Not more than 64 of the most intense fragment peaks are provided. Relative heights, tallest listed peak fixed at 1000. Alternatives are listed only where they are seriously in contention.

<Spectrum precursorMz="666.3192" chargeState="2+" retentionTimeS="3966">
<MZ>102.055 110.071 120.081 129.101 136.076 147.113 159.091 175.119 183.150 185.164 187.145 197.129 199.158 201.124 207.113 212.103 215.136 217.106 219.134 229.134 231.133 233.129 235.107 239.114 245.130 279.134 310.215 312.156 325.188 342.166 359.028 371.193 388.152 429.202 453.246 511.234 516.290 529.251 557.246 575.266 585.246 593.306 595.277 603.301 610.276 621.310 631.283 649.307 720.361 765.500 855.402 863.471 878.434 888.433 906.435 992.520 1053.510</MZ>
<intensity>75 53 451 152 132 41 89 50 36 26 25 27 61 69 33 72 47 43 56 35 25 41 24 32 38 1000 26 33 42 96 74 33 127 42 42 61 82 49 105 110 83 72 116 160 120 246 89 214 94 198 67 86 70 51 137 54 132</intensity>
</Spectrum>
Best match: KYDLEAWFPY (0.50)
Fragment annotation: 279.134 (y2); 649.307 (b5); 720.361 (b6); 906.435 (b7); 1053.510 (b8); 888.433 (b7-H2O); 245.130 (int FP); 429.202 (int DLEA); 102.055 (Imm-E); 120.081 (Imm-F); 136.076 (Imm-Y); 159.091 (Imm-W)

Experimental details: Digestion of the proteins employed trypsin.